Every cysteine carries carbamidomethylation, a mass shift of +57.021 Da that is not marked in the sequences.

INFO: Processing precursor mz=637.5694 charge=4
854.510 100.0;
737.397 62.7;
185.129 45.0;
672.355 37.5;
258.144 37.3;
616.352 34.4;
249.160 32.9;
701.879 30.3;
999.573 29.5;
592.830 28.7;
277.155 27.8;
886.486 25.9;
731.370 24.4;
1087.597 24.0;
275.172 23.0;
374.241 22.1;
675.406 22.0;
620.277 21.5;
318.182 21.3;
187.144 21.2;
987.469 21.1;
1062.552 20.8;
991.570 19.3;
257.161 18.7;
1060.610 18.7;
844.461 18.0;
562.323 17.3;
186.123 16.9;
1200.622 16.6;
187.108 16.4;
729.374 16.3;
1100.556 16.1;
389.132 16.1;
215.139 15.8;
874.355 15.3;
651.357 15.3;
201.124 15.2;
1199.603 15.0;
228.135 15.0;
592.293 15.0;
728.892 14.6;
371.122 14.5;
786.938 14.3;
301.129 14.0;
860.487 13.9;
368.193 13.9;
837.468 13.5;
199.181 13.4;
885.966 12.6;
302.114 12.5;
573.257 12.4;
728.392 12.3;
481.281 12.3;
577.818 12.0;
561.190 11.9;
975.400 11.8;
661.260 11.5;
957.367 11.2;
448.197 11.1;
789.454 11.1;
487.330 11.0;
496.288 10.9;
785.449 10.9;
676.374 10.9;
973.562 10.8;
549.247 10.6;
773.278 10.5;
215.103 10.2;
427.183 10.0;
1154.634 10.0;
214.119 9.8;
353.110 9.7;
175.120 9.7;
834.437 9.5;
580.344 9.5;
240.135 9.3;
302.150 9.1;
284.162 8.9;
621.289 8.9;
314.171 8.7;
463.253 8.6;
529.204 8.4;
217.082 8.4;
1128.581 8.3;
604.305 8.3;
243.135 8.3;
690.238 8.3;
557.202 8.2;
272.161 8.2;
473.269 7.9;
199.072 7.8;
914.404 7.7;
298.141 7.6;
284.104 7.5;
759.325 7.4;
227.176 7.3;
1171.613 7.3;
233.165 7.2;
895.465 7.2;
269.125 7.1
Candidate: AIEGSDWDTVATFYHPNGVIVQK
Match confidence: 0.99
Mods: none; Error: +1.7 ppm; Matched intensity: 38%; Bonds covered: 15 of 22; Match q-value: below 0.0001
Peak labels: 185.129 b2; 257.161 y2-H2O; 258.144 y2-NH3; 269.125 internal-PNG; 272.161 internal-TVA; 275.172 y2; 314.171 b3; 368.193 internal-PNGV; 374.241 y3; 389.132 internal-EGSD; 448.197 internal-FYH; 481.281 internal-PNGVI; 487.330 y4; 496.288 y9^2; 549.247 internal-TFYH; 573.257 b6; 577.818 y10^2; 580.344 internal-PNGVIV; 651.357 y11^2; 701.879 y12^2; 728.392 y13-H2O^2; 728.892 y13-NH3^2; 737.397 y13^2; 759.325 b7; 786.938 y14^2; 854.510 y8; 874.355 b8; 885.966 y16-H2O^2; 975.400 b9; 991.570 y9; 1154.634 y10

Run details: Digested with trypsin. Fragmented by HCD.